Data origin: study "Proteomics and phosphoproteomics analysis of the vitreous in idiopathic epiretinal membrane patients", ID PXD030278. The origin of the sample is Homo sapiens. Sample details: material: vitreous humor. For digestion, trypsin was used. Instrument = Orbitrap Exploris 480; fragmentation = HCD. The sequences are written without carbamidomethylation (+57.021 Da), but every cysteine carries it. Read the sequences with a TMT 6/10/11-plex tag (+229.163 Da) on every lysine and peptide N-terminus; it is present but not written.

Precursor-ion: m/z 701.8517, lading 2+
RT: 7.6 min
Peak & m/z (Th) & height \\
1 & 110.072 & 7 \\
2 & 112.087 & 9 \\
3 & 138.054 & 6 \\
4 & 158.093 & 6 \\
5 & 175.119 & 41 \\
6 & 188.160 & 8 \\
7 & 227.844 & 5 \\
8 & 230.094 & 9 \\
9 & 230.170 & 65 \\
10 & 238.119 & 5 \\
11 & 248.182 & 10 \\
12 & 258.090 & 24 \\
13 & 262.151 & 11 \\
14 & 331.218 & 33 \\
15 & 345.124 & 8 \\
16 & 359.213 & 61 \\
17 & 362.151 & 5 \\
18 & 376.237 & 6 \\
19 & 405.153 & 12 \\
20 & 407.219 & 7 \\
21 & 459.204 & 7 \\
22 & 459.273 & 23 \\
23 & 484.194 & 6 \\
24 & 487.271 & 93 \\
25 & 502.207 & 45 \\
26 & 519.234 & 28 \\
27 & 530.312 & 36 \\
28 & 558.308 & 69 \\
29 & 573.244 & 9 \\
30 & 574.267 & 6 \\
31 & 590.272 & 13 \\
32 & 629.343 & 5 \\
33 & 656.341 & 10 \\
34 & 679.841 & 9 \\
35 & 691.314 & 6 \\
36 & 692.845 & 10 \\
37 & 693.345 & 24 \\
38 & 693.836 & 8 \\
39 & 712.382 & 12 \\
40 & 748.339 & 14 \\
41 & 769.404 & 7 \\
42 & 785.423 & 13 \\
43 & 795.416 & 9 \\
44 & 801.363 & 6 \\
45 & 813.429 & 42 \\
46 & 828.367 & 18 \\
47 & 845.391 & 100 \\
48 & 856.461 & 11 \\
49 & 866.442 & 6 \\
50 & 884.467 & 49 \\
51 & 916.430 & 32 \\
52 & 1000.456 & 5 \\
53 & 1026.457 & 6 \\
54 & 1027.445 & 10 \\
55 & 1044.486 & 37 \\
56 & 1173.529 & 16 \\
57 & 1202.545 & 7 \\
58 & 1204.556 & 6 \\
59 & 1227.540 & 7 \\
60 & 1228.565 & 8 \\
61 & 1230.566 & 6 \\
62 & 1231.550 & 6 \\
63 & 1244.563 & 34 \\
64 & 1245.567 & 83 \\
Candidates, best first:
1. EQAPGTAPCSR: very high
Modified residues: only the fixed ones; Molecular formula: C54[13C]4H96N17[15N]O20S; Precursor mass error: +1.1 ppm; Cleavages seen: 9 of 10; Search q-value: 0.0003; Protein: Tumor necrosis factor receptor superfamily member 12A (TNFRSF12A, Q9NP84); Protein's organism: Homo sapiens
Peak assignments: y(8) 845.391; b(2) 487.271; b(3) 558.308; whole tag 230.170; b(1) 359.213; b(7) 884.467; y(4)-NH3 502.207; b(6) 813.429; y(1) 175.119; y(10) 1044.486; a(3) 530.312; a(1) 331.218; y(9) 916.430; y(4) 519.234; PC internal 258.090; a(2) 459.273; y(8)-NH3 828.367; y(7) 748.339; y(5) 590.272; b(5) 712.382; y(3)-NH3 405.153; y(2) 262.151; p-H2O++ 692.845; b(6)-H2O 795.416; PC-CO internal 230.094; y(5)-NH3 573.244; immonium R-NH3 112.087; PCS internal 345.124; y(6) 691.314; y(1)-NH3 158.093